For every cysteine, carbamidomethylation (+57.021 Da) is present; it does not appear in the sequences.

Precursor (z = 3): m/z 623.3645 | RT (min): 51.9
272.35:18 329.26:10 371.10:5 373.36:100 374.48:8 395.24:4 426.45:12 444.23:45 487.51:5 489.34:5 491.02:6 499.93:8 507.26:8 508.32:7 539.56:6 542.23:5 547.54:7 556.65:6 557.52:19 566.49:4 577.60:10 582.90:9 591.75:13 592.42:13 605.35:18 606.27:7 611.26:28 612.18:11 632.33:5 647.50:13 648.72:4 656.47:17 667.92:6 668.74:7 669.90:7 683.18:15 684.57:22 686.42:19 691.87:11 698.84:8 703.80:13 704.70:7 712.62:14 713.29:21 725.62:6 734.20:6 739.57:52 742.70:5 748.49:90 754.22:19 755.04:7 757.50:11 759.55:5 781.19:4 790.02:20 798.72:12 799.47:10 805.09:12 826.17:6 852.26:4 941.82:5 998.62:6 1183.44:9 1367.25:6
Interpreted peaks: 272.35 is y2+, 373.36 is y3+, 444.23 is y4+, 557.52 is y5+, 686.42 is y6+, 757.50 is y7+, 998.62 is b9+, 499.93 is b9++, 556.65 is b10++, 591.75 is b11++, 656.47 is b12++, 748.49 is b14++, 805.09 is y15-H2O++, 491.02 is b9-H2O++, 547.54 is b10-H2O++, 582.90 is b11-H2O++, 647.50 is b12-H2O++, 790.02 is b15-H2O++, 713.29 is b13++ or b6+, 739.57 is b14-H2O++ or y7-H2O+, 374.48 is y3+ isotope
Best hit: IKTPCLLTAIAELATPR [0.99]
Mods: only the fixed ones; Monoisotopic mass: 1867.0601 Da; Precursor error: +6.2 ppm; Share of listed intensity explained: 57%; Cleavages seen: 7 of 16; From protein: Electron transfer flavoprotein small subunit (acrB_2, A0A136WBL4); Location: 169-185; Order taken from the database: I1-A9, P16-R17

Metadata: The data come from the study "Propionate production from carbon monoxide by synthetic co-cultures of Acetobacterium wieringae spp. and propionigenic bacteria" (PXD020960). Organisms in this study: Acetobacterium wieringae and Anaerotignum neopropionicum DSM 3847. Sample details: strain: Acetobacterium wieringae strain JM + Anaerotignum neopropionicum DSM 3847; material: cell pellet; treatment: carbon monoxide with 20 mM acetate; medium: basal medium with 1 mM formate, 0.1 g/L yeast extract, 20 mM acetate, CO/N2/CO2 (50:30:20) headspace; time: day 4; extract: SDS lysate, in-gel trypsin digest; fraction: gel slice 1. The proteins were cleaved with trypsin. Fragmentation was carried out by CID, with LTQ Orbitrap as the instrument. Expect fragment mass errors of up to 0.5 m/z.